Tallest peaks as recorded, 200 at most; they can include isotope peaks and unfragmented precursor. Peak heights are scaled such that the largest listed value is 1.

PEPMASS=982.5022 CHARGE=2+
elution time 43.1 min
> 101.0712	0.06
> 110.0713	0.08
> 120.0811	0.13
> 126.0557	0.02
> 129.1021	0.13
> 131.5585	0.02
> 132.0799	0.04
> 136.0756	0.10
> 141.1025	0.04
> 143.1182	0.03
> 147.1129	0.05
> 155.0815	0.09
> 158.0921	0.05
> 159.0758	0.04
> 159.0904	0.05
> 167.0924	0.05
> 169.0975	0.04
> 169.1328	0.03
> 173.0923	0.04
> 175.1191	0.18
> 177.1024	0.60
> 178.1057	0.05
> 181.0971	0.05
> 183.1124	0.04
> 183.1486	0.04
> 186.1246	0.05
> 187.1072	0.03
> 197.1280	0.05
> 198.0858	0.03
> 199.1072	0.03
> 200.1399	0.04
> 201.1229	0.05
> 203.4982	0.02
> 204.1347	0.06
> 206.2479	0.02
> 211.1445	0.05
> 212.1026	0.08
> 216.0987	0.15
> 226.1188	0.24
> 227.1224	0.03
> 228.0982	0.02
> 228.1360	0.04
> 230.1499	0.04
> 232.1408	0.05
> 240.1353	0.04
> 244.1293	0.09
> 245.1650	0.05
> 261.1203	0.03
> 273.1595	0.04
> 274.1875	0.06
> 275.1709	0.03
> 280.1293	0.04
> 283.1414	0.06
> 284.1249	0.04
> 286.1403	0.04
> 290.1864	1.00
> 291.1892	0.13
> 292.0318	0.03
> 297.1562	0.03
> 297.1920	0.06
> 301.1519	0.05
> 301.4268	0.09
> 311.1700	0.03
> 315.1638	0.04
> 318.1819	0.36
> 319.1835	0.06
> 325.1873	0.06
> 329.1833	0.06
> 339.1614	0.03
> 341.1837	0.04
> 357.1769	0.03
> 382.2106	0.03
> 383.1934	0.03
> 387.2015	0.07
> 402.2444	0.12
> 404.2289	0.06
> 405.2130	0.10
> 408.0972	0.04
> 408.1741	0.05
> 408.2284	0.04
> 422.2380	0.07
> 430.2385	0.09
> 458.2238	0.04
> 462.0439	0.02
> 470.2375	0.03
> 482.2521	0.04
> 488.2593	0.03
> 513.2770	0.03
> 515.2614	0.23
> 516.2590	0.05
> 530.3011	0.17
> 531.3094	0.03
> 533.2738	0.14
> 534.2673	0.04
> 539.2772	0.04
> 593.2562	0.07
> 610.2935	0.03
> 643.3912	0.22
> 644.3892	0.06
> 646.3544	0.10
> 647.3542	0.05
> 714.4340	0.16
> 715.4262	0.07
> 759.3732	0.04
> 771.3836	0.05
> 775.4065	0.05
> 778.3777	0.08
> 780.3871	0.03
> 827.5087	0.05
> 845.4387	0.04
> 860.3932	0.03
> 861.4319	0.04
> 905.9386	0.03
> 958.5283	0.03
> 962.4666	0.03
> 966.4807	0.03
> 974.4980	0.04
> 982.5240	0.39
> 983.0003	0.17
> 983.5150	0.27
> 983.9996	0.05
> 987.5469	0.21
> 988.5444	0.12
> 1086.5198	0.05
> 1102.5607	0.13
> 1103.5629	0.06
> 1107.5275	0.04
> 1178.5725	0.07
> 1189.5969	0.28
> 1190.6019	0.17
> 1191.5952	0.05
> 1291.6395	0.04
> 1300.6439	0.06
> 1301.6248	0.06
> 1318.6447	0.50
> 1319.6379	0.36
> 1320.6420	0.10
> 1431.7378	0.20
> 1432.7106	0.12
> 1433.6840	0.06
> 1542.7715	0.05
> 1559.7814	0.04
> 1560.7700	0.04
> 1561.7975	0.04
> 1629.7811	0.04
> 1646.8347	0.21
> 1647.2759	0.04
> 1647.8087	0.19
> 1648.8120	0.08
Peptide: (cam)-FLSQIESDC(cam)LALQQVR
Probability correct: 70%
Fragment assignments: 175.1191 (y1) | 274.1875 (y2) | 402.2444 (y3) | 530.3011 (y4) | 643.3912 (y5) | 714.4340 (y6) | 827.5087 (y7) | 987.5469 (y8) | 1102.5607 (y9) | 1189.5969 (y10) | 1318.6447 (y11) | 1431.7378 (y12) | 1559.7814 (y13) | 780.3871 (y13²⁺) | 1646.8347 (y14) | 318.1819 (b2) | 405.2130 (b3) | 533.2738 (b4) | 646.3544 (b5) | 775.4065 (b6) | 158.0921 (y1-NH3) | 513.2770 (y4-NH3) | 1300.6439 (y11-H2O) | 1301.6248 (y11-NH3) | 1542.7715 (y13-NH3) | 771.3836 (y13-H2O²⁺) | 1629.7811 (y14-NH3) | 387.2015 (b3-H2O) | 515.2614 (b4-H2O) | 177.1024 (a1) | 290.1864 (a2) | 183.1124 (int LS-H2O) | 198.0858 (int SQ-H2O) | 200.1399 (int QV-CO) | 201.1229 (int LS) | 216.0987 (int SQ) | 228.1360 (int QV) | 311.1700 (int LSQ-H2O) | 329.1833 (int LSQ) | 458.2238 (int SQIE) | 101.0712 (Q immonium) | 120.0811 (F immonium) | 178.1057 (a1 iso1) | 291.1892 (a2 iso1) | 319.1835 (b2 iso1) | 531.3094 (y4 iso1) | 644.3892 (y5 iso1) | 647.3542 (b5 iso1) | 988.5444 (y8 iso1) | 1103.5629 (y9 iso1) | 1190.6019 (y10 iso1) | 1191.5952 (y10 iso2) | 1319.6379 (y11 iso1) | 1320.6420 (y11 iso2)

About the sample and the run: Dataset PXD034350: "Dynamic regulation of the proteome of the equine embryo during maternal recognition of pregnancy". The sample comes from Equus caballus. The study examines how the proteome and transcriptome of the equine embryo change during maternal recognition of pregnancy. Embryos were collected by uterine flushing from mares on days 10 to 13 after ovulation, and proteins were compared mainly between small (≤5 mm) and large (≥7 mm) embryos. The sample: material: embryo (conceptus). Digestion: trypsin. Recorded with HCD fragmentation (instrument: Q Exactive HF).